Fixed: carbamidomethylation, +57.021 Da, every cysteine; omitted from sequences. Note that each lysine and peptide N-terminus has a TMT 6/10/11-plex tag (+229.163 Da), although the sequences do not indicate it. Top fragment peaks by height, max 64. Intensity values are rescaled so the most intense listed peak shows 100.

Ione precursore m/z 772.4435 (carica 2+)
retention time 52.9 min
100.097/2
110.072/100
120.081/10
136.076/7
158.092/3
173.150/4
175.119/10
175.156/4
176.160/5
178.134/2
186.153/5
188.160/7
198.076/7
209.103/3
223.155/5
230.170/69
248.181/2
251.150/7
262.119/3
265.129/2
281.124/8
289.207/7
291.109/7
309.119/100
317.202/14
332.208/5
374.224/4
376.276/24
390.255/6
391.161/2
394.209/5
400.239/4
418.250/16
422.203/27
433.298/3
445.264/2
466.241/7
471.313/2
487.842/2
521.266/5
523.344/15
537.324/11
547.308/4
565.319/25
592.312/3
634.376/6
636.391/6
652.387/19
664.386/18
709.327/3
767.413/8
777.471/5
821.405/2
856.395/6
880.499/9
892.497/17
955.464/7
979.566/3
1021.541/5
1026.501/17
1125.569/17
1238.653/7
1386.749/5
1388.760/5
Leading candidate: STFVLDEFK
Posterior probability: 0.99
Alternatives: n/a
Modifications: only the fixed ones | Chemical formula: C67[13C]8H116N12[15N]2O20 | Precursor mass error: +1.6 ppm | Explained intensity: 41% | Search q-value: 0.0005 | Source protein: Elongation factor 1-gamma (Eef1g, Q9D8N0) | Position in protein: 286-294 | Species: Mus musculus | Order not fixed by the main ion series: none
Peaks accounted for: immonium F 120.081 | intact tag 230.170 | a1 289.207 | b1 317.202 | y1 376.276 | a2 390.255 | b2-H2O 400.239 | b2 418.250 | y2 523.344 | a3 537.324 | b3-H2O 547.308 | b3 565.319 | y3-H2O 634.376 | a4 636.391 | y3 652.387 | b4 664.386 | y4 767.413 | b5 777.471 | y5 880.499 | b6 892.497 | y6 979.566 | b7 1021.541

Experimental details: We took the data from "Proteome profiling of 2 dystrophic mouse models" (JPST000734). The sample originates from Mus musculus. Recorded for this sample: strain: C57BL/6 background; material: tibialis anterior muscle; health: mixed: healthy and Duchenne muscular dystrophy models; multiplexed genotypes: wild type, mdx, mdx52 (3 mice each); fraction: IEF fraction 45. The protease here was trypsin. Fragmentation was carried out by HCD, with Q Exactive as the instrument.